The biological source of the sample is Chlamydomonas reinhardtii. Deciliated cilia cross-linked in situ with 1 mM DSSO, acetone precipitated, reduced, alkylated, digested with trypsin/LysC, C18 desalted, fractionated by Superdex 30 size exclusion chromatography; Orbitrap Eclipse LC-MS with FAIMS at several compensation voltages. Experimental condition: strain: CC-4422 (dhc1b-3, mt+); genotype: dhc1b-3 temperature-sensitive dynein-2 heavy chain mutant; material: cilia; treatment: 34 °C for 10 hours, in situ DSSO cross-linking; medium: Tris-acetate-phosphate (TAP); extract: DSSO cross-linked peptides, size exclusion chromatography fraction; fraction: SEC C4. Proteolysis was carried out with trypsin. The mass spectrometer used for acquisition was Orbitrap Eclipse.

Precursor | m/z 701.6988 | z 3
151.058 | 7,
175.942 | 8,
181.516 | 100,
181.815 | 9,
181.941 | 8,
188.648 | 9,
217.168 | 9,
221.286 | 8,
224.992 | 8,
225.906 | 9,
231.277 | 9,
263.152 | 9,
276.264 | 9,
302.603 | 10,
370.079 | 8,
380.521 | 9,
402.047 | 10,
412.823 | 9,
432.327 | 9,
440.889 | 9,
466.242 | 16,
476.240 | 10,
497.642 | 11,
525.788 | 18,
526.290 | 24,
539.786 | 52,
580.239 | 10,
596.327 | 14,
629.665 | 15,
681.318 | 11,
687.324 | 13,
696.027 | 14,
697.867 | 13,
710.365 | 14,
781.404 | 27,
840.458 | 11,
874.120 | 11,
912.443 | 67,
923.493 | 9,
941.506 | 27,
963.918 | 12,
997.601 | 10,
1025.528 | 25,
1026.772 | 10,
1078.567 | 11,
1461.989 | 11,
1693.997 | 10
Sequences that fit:
1. VREEVLNTHIMAMLSFGR	90%
Modified residues: none
Formula: C91H151N27O26S2
Calculated monoisotopic mass: 2102.0765 Da
Precursor mass error: -0.9 ppm
Bond coverage: 7 of 17
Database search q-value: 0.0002
Species: Chlamydomonas reinhardtii
Neutral mass: 2102.075 Da
Stretches of unproven order: V1-N7, M13-L14, S15-R18
Fragment assignments: 466.242 y4; 539.786 b9(2+); 596.327 b10(2+); 696.027 precursor-17(3+); 710.365 y6; 781.404 y7; 840.458 b7; 912.443 y8; 923.493 b8-18; 941.506 b8; 1025.528 y9; 1078.567 b9